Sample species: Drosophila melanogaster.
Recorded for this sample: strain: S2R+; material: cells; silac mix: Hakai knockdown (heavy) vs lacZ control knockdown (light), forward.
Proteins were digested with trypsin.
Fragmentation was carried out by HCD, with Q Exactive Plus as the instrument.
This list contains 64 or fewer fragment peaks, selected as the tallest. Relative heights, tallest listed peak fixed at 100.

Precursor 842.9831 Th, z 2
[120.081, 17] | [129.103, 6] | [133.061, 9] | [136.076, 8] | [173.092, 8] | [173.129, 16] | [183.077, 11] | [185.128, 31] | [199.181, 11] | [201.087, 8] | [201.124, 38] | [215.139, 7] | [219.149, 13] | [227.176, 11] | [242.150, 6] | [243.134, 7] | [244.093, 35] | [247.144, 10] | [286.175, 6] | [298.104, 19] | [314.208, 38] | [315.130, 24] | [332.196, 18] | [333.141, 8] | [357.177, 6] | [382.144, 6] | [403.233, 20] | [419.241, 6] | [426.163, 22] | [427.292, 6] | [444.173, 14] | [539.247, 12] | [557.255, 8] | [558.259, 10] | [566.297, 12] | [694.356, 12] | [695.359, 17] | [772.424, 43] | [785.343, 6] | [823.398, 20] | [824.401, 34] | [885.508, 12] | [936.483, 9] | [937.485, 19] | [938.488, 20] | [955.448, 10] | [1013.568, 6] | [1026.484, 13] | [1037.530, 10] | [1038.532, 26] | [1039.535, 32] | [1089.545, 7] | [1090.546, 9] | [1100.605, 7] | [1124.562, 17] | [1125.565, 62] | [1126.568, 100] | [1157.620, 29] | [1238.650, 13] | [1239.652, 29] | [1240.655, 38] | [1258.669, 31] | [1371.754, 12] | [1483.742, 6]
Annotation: 185.128 (y1); 286.175 (y2); 772.424 (y6); 885.508 (y7); 1013.568 (y8); 1100.605 (y9); 1157.620 (y10); 1258.669 (y11); 1371.754 (y12); 201.124 (b2); 314.208 (b3); 427.292 (b4); 1240.655 (y11-H2O); 173.129 (a2); 120.081 (Imm-F)
Leading candidate: TVIITGSQIPIFETR[Label:13C(6)15N(4)]
P(correct): 0.99
Modifications: a heavy SILAC label on R15 | Elemental formula: C70[13C]6H127N15[15N]4O23 | Theoretical neutral mass: 1683.9435 Da | Precursor mass error: +4.8 ppm | Explained intensity: 29% | Taxon: Drosophila melanogaster | Stretches of unproven order: T1-V2, P10-E13